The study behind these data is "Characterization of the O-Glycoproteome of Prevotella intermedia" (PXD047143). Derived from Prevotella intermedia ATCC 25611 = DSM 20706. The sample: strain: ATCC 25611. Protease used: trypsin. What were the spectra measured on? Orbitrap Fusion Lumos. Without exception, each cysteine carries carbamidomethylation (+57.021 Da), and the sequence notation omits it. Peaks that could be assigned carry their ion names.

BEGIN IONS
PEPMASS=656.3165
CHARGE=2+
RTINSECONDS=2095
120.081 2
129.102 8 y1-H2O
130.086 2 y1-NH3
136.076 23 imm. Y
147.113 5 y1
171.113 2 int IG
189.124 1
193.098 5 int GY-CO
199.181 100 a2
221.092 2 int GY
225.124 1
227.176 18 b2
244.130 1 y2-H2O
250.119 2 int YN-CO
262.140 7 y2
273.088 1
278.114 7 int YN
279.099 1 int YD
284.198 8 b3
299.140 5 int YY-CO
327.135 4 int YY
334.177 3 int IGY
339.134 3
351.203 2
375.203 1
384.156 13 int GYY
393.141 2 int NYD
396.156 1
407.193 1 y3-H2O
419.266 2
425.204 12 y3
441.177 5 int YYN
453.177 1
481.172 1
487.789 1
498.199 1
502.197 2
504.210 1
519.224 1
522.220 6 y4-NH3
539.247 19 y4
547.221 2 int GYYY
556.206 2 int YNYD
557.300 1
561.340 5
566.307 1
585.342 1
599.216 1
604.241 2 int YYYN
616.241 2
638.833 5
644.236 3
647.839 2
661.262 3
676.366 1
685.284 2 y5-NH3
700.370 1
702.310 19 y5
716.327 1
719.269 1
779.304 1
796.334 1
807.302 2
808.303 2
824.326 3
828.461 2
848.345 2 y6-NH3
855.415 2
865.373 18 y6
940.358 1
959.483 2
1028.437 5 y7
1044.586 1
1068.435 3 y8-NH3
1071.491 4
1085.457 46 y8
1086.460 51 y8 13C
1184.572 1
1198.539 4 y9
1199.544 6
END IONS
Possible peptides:
  LIGYYYNYDK 0.99
Modifications: none
Chemical formula: C64H86N12O18
Monoisotopic mass: 1310.6183 Da
Precursor mass error: +0.1 ppm
Bonds covered: 9 of 9